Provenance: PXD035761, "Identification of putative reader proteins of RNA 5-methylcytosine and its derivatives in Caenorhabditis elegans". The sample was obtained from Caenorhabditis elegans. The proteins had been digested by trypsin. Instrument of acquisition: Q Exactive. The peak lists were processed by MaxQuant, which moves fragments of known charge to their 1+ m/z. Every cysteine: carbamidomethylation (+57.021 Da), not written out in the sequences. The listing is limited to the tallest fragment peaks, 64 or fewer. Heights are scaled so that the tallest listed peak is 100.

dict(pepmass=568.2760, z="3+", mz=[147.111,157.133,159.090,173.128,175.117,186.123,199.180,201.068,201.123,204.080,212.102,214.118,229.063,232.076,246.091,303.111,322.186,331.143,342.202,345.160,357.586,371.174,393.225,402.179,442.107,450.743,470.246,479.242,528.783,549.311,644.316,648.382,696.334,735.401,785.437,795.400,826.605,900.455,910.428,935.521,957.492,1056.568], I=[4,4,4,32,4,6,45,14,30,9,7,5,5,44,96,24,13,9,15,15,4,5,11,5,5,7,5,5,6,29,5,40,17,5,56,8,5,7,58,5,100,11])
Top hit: MNVACAVGN(deam)HVQVFR, 0.99
Elemental formula: C72H115N23O21S2; Theoretical neutral mass: 1701.8079 Da; Share of listed intensity explained: 65%; Bond coverage: 11 of 14; Taxon: Caenorhabditis elegans; Precursor neutral mass: 1701.806 Da; Order taken from the database: M1-N2, C5-A6, Q12-V13
Assigned peaks:
175.12 y(1)
186.12 int(NV-28)
204.08 int(AC-28)
214.12 int(NV)
229.06 b(2)-17
232.08 int(AC)
246.09 b(2)
303.11 int(ACA)
322.19 y(2)
331.14 int(VAC)
345.16 b(3)
393.23 y(6)(2+)
402.18 int(VACA)
450.74 y(7)(2+)
479.24 y(8)(2+)
528.78 y(9)(2+)
549.31 y(4)
644.32 y(11)(2+)
648.38 y(5)
785.44 y(6)
900.46 y(7)
957.49 y(8)
1056.57 y(9)